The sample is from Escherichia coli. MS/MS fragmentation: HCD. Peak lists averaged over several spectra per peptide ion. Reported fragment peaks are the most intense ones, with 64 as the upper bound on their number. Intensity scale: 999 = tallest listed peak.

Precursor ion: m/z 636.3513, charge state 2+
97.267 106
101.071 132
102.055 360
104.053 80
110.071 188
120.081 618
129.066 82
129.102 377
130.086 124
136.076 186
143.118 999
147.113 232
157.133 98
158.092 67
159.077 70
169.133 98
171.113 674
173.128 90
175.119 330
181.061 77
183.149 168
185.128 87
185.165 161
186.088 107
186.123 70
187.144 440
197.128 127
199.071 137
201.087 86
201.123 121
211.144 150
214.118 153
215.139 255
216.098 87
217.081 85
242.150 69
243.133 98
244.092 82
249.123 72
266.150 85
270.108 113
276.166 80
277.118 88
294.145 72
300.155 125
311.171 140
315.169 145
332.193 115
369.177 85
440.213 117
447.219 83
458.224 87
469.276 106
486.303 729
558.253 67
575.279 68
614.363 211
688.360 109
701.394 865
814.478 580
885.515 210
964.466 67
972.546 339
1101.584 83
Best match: GLESALSQPLTR
Confidence: 99%
Next best: nothing close
Modifications: none; Chemical formula: C54H94N16O19; Backbone bonds with an ion: 9 of 11; Protein match: Uncharacterized chaperone protein YegD (yegD, P36928); Organism: Escherichia coli
Explained peaks:
143.118 a2
701.394 y6
486.303 y4
171.113 b2
814.478 y7
187.144 internal LT-CO
102.055 imm(E)
972.546 y9
175.119 y1
215.139 internal LT
614.363 y5
885.515 y8
183.149 internal PL-CO
211.144 internal PL
199.071 internal ES-H2O
101.071 imm(Q)
197.128 internal LT-H2O
300.155 b3
201.123 internal LS
440.213 b5-H2O
469.276 y4-NH3
157.133 internal AL-CO
243.133 internal LE
173.128 internal LS-CO
216.098 internal SQ
458.224 b5
185.128 internal AL
217.081 internal ES
369.177 b4-H2O
1101.584 y10
276.166 y2
159.077 internal SA
158.092 y1-NH3